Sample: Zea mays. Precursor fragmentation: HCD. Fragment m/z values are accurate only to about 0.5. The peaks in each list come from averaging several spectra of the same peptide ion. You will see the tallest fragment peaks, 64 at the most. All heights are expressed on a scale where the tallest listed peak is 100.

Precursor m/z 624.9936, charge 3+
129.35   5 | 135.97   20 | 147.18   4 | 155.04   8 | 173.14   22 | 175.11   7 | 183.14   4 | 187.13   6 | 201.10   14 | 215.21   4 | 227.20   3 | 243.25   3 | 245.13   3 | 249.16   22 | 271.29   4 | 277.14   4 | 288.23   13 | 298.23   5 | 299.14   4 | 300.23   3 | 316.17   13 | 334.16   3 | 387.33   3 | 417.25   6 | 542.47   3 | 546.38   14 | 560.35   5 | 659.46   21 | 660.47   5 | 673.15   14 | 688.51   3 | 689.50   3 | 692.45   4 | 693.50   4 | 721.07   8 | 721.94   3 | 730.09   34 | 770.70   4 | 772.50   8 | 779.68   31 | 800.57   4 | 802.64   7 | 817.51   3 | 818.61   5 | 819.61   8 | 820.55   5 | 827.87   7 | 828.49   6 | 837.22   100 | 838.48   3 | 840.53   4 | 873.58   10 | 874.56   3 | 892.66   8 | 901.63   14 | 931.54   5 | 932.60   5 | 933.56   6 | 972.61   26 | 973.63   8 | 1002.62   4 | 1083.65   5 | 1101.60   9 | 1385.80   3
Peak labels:
175.11,y1 +R
288.23,y2 +L
417.25,y3 +E
546.38,y4 +E
659.46,y5 +L
772.50,y6 +I
873.58,y7 +T
1002.62,y8 +E
673.15,y11++ +SRV
730.09,y12++ +N
779.68,y13++ +V
837.22,y14++ +D
901.63,y15++ +E
201.10,b2 +AE
316.17,b3 +D
271.29,y2-NH3
721.07,y12-H2O++
183.14,b2-H2O
298.23,b3-H2O
173.14,a2
1101.60,b10 or y9
660.47,y5 M+1
874.56,y7 M+1
Top candidate: AEDVNSRVETILEELR
Confidence: 0.99
Modified residues: none | Calculated monoisotopic mass: 1871.9589 Da | Bonds covered: 13 of 15